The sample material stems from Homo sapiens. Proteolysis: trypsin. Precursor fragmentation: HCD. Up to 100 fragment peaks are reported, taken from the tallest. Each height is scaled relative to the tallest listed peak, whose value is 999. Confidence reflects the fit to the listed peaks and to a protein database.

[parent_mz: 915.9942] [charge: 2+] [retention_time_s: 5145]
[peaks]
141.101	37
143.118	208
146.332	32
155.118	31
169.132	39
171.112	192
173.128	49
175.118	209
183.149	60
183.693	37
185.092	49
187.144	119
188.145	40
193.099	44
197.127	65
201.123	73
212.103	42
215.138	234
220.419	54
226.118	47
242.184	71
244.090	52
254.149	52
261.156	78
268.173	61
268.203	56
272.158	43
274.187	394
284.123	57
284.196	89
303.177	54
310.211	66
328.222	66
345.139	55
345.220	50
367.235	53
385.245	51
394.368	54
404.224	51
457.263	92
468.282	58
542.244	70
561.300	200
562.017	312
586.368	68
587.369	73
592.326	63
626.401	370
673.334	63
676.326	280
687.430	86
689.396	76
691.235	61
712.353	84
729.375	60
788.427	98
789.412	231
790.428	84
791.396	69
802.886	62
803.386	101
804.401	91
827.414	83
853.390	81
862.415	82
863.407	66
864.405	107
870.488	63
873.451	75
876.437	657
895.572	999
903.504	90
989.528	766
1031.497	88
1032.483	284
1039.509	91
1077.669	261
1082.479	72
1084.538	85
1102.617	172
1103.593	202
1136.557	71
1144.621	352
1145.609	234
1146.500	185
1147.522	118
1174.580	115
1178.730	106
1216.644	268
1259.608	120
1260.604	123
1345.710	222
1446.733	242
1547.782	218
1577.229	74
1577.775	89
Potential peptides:
  GILTTENILSIDNSVNK [firm]
Intensity explained: 34%; Cleavages seen: 12 of 16; From protein: Zinc finger protein 770 (ZNF770, Q6IQ21); Location: 421-437; Neutral mass: 1829.974 Da
Peak assignments:
m/z 261.16: y2
m/z 561.30: y5
m/z 676.33: y6
m/z 789.41: y7
m/z 876.44: y8
m/z 989.53: y9
m/z 1102.62: y10
m/z 1216.64: y11
m/z 1345.71: y12
m/z 1446.73: y13
m/z 1547.78: y14
m/z 171.11: b2
m/z 284.20: b3
m/z 385.25: b4
m/z 729.38: b7
m/z 367.24: b4-H2O
m/z 468.28: b5-H2O
m/z 712.35: b7-NH3
m/z 143.12: a2
m/z 310.21: int(ILT-H2O)
m/z 328.22: int(ILT)
m/z 345.14: int(TEN)